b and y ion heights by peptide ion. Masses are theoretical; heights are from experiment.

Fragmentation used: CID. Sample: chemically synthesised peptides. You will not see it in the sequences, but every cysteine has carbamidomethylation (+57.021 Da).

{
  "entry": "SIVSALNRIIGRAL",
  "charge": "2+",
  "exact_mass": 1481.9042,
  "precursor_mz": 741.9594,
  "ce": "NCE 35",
  "mz": [300.192,359.240,387.224,416.262,421.248,458.261,513.333,529.346,534.332,548.851,562.843,571.345,592.367,640.893,641.901,642.430,676.412,685.388,698.443,798.531,841.489,912.574,954.573,1025.658,1067.657,1096.695,1124.679,1183.727,1280.780,1282.795,1351.817],
  "relInt": [1,1,1,5,1,1,1,6,1,2,2,2,3,30,2,10,16,100,5,1,6,2,5,1,10,1,3,1,1,1,1],
  "ion": ["b3","y3","b4","y4","b8(2+)","b5","y9(2+)","y5","b10(2+)","y10(2+)","b11(2+)","b6","y11(2+)","b12(2+)","y12(2+)","y6","b13(2+)","b7","y13(2+)","y7","b8","y8","b9","y9","b10","y10","b11","y11","b12","y12","b13"]
}

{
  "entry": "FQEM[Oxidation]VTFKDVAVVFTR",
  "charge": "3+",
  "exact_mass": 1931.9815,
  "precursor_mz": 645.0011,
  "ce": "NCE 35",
  "mz": [212.121,276.134,276.167,311.190,346.708,396.242,405.177,423.235,514.250,517.803,522.303,552.212,571.763,591.338,621.297,621.372,651.281,656.816,691.396,692.409,706.350,752.328,764.913,791.477,829.418,829.435,879.942,893.464,899.397,906.504,1027.492,1034.599,1142.519,1181.668,1241.587,1282.715,1312.624,1381.784,1411.693,1510.761],
  "relInt": [1,13,13,1,1,1,4,22,6,6,38,4,14,7,56,56,3,12,6,51,19,6,15,7,100,100,1,8,6,8,1,1,2,1,2,1,2,1,1,1],
  "ion": ["y3(2+)","b2","y2","y5(2+)","y6(2+)","y7(2+)","b3","y3","b8(2+)","y9(2+)","y4","b4","b9(2+)","y10(2+)","b10(2+)","y5","b5","b11(2+)","y12(2+)","y6","b12(2+)","b6","y13(2+)","y7","b14(2+)","y14(2+)","b15(2+)","y15(2+)","b7","y8","b8","y9","b9","y10","b10","y11","b11","y12","b12","b13"]
}

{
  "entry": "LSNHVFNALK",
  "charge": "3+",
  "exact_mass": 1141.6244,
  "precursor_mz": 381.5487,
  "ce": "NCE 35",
  "mz": [147.113,166.121,201.123,223.142,226.616,260.197,276.150,296.676,315.166,331.234,346.211,349.685,406.706,414.740,442.225,445.277,452.225,471.761,498.767,515.277,551.294,592.345,691.414,698.362,812.405,828.473,883.442],
  "relInt": [1,1,3,1,1,1,2,1,1,1,3,1,1,4,1,4,2,19,1,100,1,7,2,1,1,1,1],
  "ion": ["y1","y3(2+)","b2","y4(2+)","b4(2+)","y2","b5(2+)","y5(2+)","b3","y3","y6(2+)","b6(2+)","b7(2+)","y7(2+)","b8(2+)","y4","b4","y8(2+)","b9(2+)","y9(2+)","b5","y5","y6","b6","b7","y7","b8"]
}

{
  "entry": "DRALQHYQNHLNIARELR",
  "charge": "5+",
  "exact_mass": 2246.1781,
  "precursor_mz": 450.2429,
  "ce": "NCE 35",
  "mz": [172.090,175.119,191.787,209.126,215.466,241.130,253.161,272.135,287.177,288.203,291.175,292.661,295.484,322.696,328.870,338.170,343.172,361.191,374.556,376.184,379.238,412.570,417.246,421.871,436.259,442.722,455.257,456.257,459.565,492.801,506.752,509.611,535.274,555.297,561.331,563.773,573.347,584.315,597.984,610.987,618.352,632.302,635.678,644.384,654.001,659.357,682.381,688.845,691.696,721.374,745.866,757.468,763.913,802.408,871.511,884.437,896.472,1012.496,1126.539],
  "relInt": [1,3,1,1,1,1,1,2,1,19,1,4,1,3,7,1,5,9,17,2,16,53,39,21,100,6,1,11,3,41,5,55,2,62,9,21,1,30,1,1,24,17,1,1,1,1,7,5,1,3,1,1,6,1,1,1,1,1,1],
  "ion": ["b3(2+)","y1","y4(3+)","y3(2+)","y5(3+)","b6(3+)","y6(3+)","b2","y4(2+)","y2","y7(3+)","b5(2+)","b7(3+)","y5(2+)","y8(3+)","b8(3+)","b3","b6(2+)","y9(3+)","b9(3+)","y6(2+)","y10(3+)","y3","b10(3+)","y7(2+)","b7(2+)","y11(3+)","b4","b11(3+)","y8(2+)","b8(2+)","y12(3+)","b13(3+)","y13(3+)","y9(2+)","b9(2+)","y4","b5","y14(3+)","b15(3+)","y10(2+)","b10(2+)","y15(3+)","y5","b16(3+)","y16(3+)","y11(2+)","b11(2+)","b17(3+)","b6","b12(2+)","y6","y12(2+)","b13(2+)","y7","b7","y14(2+)","b8","b9"]
}

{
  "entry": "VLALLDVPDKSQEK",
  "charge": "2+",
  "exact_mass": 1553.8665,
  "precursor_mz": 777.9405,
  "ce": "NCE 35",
  "mz": [276.155,284.197,397.281,404.214,416.214,465.748,491.246,510.365,523.262,576.337,579.804,619.341,625.392,636.346,640.366,671.864,704.888,724.460,728.406,734.368,821.513,831.421,930.489,936.540,1045.516,1064.635,1151.667,1158.600,1271.684,1279.726,1342.721,1408.768,1455.805],
  "relInt": [1,13,12,1,1,5,9,6,1,1,7,27,16,18,1,35,1,15,7,3,1,100,42,3,64,1,2,34,5,4,6,5,1],
  "ion": ["y2","b3","b4","y3","y7(2+)","y8(2+)","y4","b5","y9(2+)","b11(2+)","y10(2+)","y5","b6","y11(2+)","b12(2+)","y12(2+)","b13(2+)","b7","y13(2+)","y6","b8","y7","y8","b9","y9","b10","b11","y10","y11","b12","y12","b13","y13"]
}

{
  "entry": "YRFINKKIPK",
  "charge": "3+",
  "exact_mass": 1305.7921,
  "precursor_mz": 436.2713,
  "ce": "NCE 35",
  "mz": [147.113,243.176,244.166,290.666,307.223,320.172,347.687,357.250,364.245,411.735,420.787,467.240,475.782,485.345,494.321,532.324,572.372,580.324,580.851,613.440,694.367,727.482,822.462,950.557,1063.641],
  "relInt": [12,6,25,2,4,10,4,18,4,5,14,46,32,23,6,100,28,68,68,7,21,4,17,3,2],
  "ion": ["y1","y4(2+)","y2","b4(2+)","y5(2+)","b2","b5(2+)","y3","y6(2+)","b6(2+)","y7(2+)","b3","b7(2+)","y4","y8(2+)","b8(2+)","y9(2+)","b4","b9(2+)","y5","b5","y6","b6","b7","b8"]
}

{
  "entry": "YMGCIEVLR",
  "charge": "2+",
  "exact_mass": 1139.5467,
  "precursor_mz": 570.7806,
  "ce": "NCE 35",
  "mz": [175.119,288.203,295.111,315.203,352.133,387.271,395.218,423.729,489.249,512.163,516.314,625.247,629.398,754.290,789.429,846.450,853.358,966.442,977.491],
  "relInt": [2,5,14,1,3,6,1,2,8,5,15,5,12,3,7,100,4,5,4],
  "ion": ["y1","y2","b2","y5(2+)","b3","y3","y6(2+)","y7(2+)","y8(2+)","b4","y4","b5","y5","b6","y6","y7","b7","b8","y8"]
}

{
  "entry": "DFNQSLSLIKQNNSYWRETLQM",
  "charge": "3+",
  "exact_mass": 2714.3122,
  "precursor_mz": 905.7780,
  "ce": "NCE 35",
  "mz": [263.103,278.117,377.146,389.200,391.201,482.239,492.249,505.204,563.771,592.236,607.287,621.291,637.841,664.309,694.862,705.320,721.330,751.884,777.392,785.359,792.352,795.400,876.931,962.491,963.472,969.971,1006.007,1018.520,1048.021,1062.549,1106.065,1112.543,1126.535,1146.615,1163.067,1170.094,1213.567,1219.609,1227.116,1274.674,1283.638,1300.650,1327.610,1388.717,1441.653,1502.760,1569.711,1589.792,1697.806,1752.855],
  "relInt": [1,4,1,1,3,1,1,3,1,3,1,2,1,1,3,5,1,6,12,2,3,10,8,5,16,6,22,11,10,9,17,13,6,2,36,6,5,100,10,6,40,1,1,1,1,1,1,1,1,1],
  "ion": ["b2","y2","b3","y6(2+)","y3","y7(2+)","y4","b4","y8(2+)","b5","y9(2+)","y5","b11(2+)","y10(2+)","b12(2+)","b6","y11(2+)","b13(2+)","y6","y12(2+)","b7","b14(2+)","b15(2+)","y15(2+)","y7","b16(2+)","y16(2+)","b9","b17(2+)","y17(2+)","y18(2+)","b18(2+)","y8","b10","b19(2+)","y19(2+)","y9","b20(2+)","y20(2+)","b11","b21(2+)","y21(2+)","y10","b12","y11","b13","y12","b14","y13","b15"]
}

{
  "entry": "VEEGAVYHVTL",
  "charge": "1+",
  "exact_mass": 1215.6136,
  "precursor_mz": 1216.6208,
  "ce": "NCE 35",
  "mz": [358.161,415.182,469.277,486.219,585.288,632.340,731.409,748.351,802.446,859.467,885.410,984.479,988.510,1085.526,1117.552],
  "relInt": [1,1,6,1,2,8,2,3,1,4,51,100,5,27,1],
  "ion": ["b3","b4","y4","b5","b6","y5","y6","b7","y7","y8","b8","b9","y9","b10","y10"]
}